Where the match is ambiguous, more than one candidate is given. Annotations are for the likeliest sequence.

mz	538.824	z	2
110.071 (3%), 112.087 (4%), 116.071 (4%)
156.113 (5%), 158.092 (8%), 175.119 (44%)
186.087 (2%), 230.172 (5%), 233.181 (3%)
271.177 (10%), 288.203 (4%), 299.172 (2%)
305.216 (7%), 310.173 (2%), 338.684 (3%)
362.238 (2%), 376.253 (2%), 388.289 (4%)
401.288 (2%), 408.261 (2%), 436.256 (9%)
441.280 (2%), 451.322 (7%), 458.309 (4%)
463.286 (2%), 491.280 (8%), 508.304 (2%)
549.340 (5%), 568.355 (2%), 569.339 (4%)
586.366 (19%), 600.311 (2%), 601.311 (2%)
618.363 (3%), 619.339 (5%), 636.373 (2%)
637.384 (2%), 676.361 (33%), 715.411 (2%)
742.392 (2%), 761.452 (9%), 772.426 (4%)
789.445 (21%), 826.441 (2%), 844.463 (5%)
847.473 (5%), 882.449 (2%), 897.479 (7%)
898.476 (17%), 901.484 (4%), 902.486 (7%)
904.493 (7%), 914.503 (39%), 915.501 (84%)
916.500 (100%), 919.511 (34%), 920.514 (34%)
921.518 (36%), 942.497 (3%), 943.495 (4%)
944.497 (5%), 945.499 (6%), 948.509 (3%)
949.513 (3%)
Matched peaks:
* 175.12 = y1
* 288.20 = y2
* 401.29 = y3
* 458.31 = y4
* 586.37 = y5
* 715.41 = y6
* 362.24 = b1
* 491.28 = b2
* 619.34 = b3
* 676.36 = b4
* 789.45 = b5
* 158.09 = y1-NH3
* 271.18 = y2-NH3
* 441.28 = y4-NH3
* 569.34 = y5-NH3
* 772.43 = b5-NH3
* 463.29 = a2
* 761.45 = a5
* 299.17 = int QGL
* 112.09 = immonium R-NH3
* 305.22 = intact tag
Possible identities:
#1 [TMTpro]-GEQGLLR 99%
PTMs: a TMTpro tag on the N-terminus
Theoretical neutral mass: 1075.6310 Da
Backbone bonds with an ion: 6 of 6
Precursor neutral mass: 1075.633 Da

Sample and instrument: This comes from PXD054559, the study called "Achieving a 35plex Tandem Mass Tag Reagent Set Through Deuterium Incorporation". The sample originates from Homo sapiens. Sample details: material: cells. Enzymatic digestion was performed using trypsin. Fragment ions were generated by HCD.